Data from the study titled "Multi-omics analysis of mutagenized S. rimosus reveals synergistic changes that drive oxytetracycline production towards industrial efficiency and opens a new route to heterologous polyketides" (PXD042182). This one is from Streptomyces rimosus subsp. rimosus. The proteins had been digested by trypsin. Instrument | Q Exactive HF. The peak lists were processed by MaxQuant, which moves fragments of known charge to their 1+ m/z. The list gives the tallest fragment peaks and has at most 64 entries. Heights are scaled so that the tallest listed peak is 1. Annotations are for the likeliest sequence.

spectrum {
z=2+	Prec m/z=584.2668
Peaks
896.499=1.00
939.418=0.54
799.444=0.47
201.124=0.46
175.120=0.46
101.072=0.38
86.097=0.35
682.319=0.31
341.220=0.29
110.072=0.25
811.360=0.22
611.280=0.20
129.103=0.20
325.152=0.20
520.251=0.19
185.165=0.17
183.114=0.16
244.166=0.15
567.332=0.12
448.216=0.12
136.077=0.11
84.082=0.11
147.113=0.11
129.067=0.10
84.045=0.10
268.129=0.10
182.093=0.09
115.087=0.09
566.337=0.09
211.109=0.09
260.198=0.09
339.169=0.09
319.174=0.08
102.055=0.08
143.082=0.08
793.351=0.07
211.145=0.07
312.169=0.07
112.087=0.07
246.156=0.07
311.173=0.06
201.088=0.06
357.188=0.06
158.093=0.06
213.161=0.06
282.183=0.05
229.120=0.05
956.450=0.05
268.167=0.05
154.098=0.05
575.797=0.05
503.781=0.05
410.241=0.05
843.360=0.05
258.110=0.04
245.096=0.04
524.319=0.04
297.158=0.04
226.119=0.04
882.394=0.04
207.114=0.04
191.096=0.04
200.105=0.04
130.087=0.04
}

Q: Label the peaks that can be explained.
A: 939.418 -> y9, 201.124 -> a2, 175.120 -> y1, 682.319 -> y6, 811.360 -> y7, 611.280 -> y5, 448.216 -> y4, 136.077 -> Imm-Y, 84.045 -> Imm-E-H2O, 268.129 -> b3-H2O, 211.109 -> b2-H2O, 339.169 -> b4-H2O, 319.174 -> y3, 102.055 -> a1, 793.351 -> y7-H2O, 112.087 -> Imm-R-NH3, 158.093 -> y1-NH3, 229.120 -> b2, 258.110 -> GAE internal, 882.394 -> y8

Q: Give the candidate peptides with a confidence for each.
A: EVGAEAYEGSR, 99%

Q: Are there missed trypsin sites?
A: Zero.

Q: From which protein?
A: Beta-phosphoglucomutase (SRIMR7_21565, A0ABY3Z439), residues 116 to 126.

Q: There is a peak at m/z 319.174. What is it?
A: Ion y3 is the peak at m/z 319.174: the last 3 residues (GSR), charge 1+.